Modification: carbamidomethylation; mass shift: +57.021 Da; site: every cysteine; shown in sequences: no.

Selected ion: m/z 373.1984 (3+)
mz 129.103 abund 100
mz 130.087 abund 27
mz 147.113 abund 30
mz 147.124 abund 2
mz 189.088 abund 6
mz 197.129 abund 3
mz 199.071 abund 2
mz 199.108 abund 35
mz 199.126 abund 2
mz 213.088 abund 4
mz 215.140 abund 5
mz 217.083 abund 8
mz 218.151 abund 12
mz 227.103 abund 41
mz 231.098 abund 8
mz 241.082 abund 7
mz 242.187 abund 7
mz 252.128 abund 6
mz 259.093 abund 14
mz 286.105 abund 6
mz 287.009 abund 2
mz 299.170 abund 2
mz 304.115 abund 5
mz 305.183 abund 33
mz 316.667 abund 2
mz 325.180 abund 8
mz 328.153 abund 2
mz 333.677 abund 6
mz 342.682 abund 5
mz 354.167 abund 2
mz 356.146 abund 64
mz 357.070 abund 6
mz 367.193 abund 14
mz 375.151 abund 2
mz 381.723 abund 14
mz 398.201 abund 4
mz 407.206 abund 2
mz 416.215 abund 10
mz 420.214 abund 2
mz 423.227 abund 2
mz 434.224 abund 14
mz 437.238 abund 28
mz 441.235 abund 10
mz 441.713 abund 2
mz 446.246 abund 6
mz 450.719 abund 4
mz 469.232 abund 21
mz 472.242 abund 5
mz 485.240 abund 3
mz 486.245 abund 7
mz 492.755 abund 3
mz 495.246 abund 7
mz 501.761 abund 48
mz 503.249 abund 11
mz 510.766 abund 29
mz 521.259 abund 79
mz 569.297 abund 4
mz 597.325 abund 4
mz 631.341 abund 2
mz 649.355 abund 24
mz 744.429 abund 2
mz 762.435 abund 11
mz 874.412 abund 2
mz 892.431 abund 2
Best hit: PEELKSESAK, near certain
Chemical formula: C47H80N12O19
Theoretical neutral mass: 1116.5663 Da
Precursor mass error: +6.3 ppm
Explained intensity: 93%
Source protein: Protein PBDC1 (PBDC1, Q9BVG4)
Protein positions: 89-98
Taxon: Homo sapiens
Measured neutral mass: 1116.573 Da
Order taken from the database: none
Matched peaks:
ion	m/z
y(1)	147.113
y(2)	218.151
y(3)	305.183
y(4)	434.224
y(5)	521.259
y(6)	649.355
y(6)++	325.180
y(7)	762.435
y(7)++	381.723
y(8)++	446.246
y(9)++	510.766
b(2)	227.103
b(3)	356.146
b(4)	469.232
b(5)	597.325
b(5)++	299.170
b(6)++	342.682
b(7)++	407.206
b(8)++	450.719
b(9)++	486.245
y(1)-H2O	129.103
y(1)-NH3	130.087
y(4)-H2O	416.215
y(5)-H2O	503.249
y(5)-H2O++	252.128
y(6)-H2O	631.341
y(6)-NH3++	316.667
y(7)-H2O	744.429
y(8)-H2O++	437.238
y(9)-H2O++	501.761
b(6)-H2O++	333.677
b(7)-H2O++	398.201
b(8)-H2O++	441.713
a(2)	199.108
a(3)	328.153
a(4)	441.235
parent-H2O+++	367.193
SE-CO internal	189.088
SE-H2O internal	199.071
SE internal	217.083
EE-CO internal	231.098
EE-H2O internal	241.082
LK internal	242.187
EE internal	259.093
SES-H2O internal	286.105
SES internal	304.115
SESA internal	375.151

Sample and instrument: The origin of the sample is Homo sapiens. Precursors were fragmented using HCD.